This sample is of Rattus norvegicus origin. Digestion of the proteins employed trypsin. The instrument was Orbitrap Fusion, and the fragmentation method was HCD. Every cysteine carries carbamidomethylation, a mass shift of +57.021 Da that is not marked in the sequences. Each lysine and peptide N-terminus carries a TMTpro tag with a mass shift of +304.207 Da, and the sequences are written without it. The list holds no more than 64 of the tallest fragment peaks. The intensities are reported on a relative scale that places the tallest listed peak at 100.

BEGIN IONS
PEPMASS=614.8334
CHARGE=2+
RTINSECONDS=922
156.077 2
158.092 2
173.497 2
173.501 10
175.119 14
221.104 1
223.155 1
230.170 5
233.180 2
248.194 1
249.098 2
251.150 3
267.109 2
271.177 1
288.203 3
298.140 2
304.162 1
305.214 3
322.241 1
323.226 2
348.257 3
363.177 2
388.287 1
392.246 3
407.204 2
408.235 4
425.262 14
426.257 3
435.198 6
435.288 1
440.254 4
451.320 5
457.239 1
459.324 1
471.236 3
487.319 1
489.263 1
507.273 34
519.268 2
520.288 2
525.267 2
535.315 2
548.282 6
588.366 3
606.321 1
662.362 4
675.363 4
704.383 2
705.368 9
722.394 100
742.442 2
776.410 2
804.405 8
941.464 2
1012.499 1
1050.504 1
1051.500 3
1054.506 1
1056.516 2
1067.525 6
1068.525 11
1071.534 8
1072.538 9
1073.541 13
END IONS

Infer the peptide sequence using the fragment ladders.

The precursor sits at m/z 614.8334 with charge 2+, so the neutral mass is 1227.652 Da.

The y ladder begins at 19.018 (water plus a proton) and is read from the C-terminus:
y1 175.119: +156.101 = R
y2 288.203: +113.084 = L/I
y3 425.262: +137.059 = H
y ion 722.394: +297.132 = residues not identified by this step
The last y ion falls 506.27 short of MH+, which corresponds to a gap that may be A + M, or D + S, after taking off the terminal +304.21 (this step gives no order)

b ladder, starting at 1.007 for a proton, read from the N-terminus:
b1 392.246: +391.239 = S with the terminal +304.21
b2 507.273: +115.027 = D
b4 675.363: +168.090 = a gap that may be A + P (this step gives no order)
b5 804.405: +129.042 = E
b6 941.464: +137.059 = H
Difference between MH+ less water and the last b ion: 269.18 = a gap that may be L/I + R (this step gives no order)

Combined: SD[168.090]EHLR. These steps give only the mass of each gap. Read L as L or I.

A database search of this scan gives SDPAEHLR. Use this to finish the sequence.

168.090 Da is PA, whose residues add up to 168.090.
Whole peptide: calculated 1227.653 Da, measured 1227.652.

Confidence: 98%
Fragment annotation: 175.119 (y1 +R), 288.203 (y2 +L), 425.262 (y3 +H), 722.394 (y6 +PAE), 392.246 (b1 +S), 507.273 (b2 +D), 675.363 (b4 +PA), 804.405 (b5 +E), 941.464 (b6 +H), 471.236 (b6++), 158.092 (y1-NH3), 271.177 (y2-NH3), 408.235 (y3-NH3), 704.383 (y6-H2O), 705.368 (y6-NH3), 489.263 (b2-H2O), 776.410 (a5), 606.321 (precursor-NH3++), 223.155 (int HL-CO), 249.098 (int EH-H2O), 251.150 (int HL), 267.109 (int EH), 298.140 (int PAE), 435.198 (int PAEH), 548.282 (int PAEHL), 305.214 (intact tag)